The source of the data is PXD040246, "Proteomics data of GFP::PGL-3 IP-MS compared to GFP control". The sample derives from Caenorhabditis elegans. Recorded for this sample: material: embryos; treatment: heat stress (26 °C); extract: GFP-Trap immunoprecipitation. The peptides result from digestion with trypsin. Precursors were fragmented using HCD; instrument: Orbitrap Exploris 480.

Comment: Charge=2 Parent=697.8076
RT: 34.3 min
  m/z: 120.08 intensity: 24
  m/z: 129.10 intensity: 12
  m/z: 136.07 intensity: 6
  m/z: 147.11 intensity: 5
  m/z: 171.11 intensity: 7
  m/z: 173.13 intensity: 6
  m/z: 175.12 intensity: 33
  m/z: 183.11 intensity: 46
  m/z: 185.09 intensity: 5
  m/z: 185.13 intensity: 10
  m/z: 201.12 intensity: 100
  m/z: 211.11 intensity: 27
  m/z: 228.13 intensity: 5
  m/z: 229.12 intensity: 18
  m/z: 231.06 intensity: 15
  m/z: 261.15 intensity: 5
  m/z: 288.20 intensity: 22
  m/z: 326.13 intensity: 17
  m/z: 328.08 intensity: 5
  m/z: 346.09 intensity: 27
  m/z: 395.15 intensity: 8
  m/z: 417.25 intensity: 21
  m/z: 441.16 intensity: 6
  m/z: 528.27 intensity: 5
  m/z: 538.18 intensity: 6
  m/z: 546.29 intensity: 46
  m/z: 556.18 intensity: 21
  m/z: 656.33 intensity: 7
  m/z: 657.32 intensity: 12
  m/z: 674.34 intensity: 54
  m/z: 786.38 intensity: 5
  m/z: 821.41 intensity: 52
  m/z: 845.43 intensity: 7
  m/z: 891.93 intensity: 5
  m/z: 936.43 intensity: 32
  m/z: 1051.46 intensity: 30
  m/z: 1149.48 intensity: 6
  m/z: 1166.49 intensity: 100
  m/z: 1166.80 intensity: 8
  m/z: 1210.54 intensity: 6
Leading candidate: EVDDDFQEELR
Assignment confidence: 99%
Modifications: none
Elemental formula: C58H87N15O25
Mass error: +0.6 ppm
Bonds covered: 9 of 10
Source protein: Helicase sen1 (herd-1, Q9NEM5)
Protein positions: 148-158
Explained peaks:
175.12: y1 +R
288.20: y2 +L
417.25: y3 +E
546.29: y4 +E
674.34: y5 +Q
821.41: y6 +F
936.43: y7 +D
1051.46: y8 +D
1166.49: y9 +D
229.12: b2 +EV
528.27: y4-H2O
656.33: y5-H2O
657.32: y5-NH3
211.11: b2-H2O
326.13: b3-H2O
441.16: b4-H2O
556.18: b5-H2O
201.12: a2
231.06: DD internal
346.09: DDD internal
120.08: imm F